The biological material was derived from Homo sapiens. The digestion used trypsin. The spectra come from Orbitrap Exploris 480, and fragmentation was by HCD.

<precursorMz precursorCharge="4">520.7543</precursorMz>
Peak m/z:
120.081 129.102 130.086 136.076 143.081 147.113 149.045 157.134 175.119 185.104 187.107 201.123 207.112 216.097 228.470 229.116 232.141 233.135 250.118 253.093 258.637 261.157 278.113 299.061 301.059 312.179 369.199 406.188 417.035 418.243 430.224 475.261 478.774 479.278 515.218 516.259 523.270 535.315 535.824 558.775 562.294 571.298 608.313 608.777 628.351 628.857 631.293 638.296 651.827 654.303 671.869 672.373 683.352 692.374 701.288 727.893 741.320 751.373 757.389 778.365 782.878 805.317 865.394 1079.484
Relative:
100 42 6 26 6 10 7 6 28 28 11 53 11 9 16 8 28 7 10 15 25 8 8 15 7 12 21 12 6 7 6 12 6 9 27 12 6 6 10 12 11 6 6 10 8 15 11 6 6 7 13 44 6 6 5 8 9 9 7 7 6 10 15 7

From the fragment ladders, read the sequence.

With m/z 520.7543 and charge 4+, the precursor has a neutral mass of 2078.988 Da.

Reading the y ions from the C-terminus, with water plus a proton (19.018) as the start:
y1 175.119: +156.101 = R
y2 232.141: +57.022 = G
y3 369.199: +137.058 = H
y4 516.259: +147.060 = F
y5 631.293: +115.034 = D
y6 778.365: +147.072 = F
y7 865.394: +87.029 = S
y9 1079.484: +214.090 = a gap that may be D + V (this step gives no order)
Delta mass, final y ion to intact peptide (MH+): 1000.51 = a gap (residues unknown)

b series from the N-terminal end, starting value H+ (1.007):
b2 143.081: +142.074 = tentatively A + A
b 523.270: +380.189 = a gap (residues unknown)
b 638.296: +115.026 = D
b 751.373: +113.077 = L/I

Given the precursor mass, the b ion at 751.373 and the y ion at 1079.484 break bonds that are 250.15 apart: a gap that may be H + L/I (this step gives no order)

That gives {142.074}{380.189}DL{250.15}{214.090}SFDFHGR; these steps do not settle the rest. Each L may be isoleucine.

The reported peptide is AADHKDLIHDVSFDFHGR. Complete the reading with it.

The gap of 142.074 is AA, calculated 142.074.
The gap of 380.189 is DHK, calculated 380.181.
The gap of 250.15 is IH, calculated 250.143.
The gap of 214.090 is DV, calculated 214.095.
Peptide mass: 2078.992 Da (calculated).

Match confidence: very high, 99%
What each peak is: 120.081 immonium F, 143.081 b2, 175.119 y1, 185.104 y3^2+, 187.107 internal-VS, 201.123 internal-DL-CO, 229.116 internal-DL, 232.141 y2, 253.093 internal-DH, 258.637 y4^2+, 369.199 y3, 406.188 y10^3+, 516.259 y4, 523.270 b5, 558.775 b10^2+, 608.313 b11^2+, 608.777 y10^2+, 631.293 y5, 638.296 b6, 651.827 b12^2+, 751.373 b7, 778.365 y6, 782.878 b14^2+, 865.394 y7, 1079.484 y9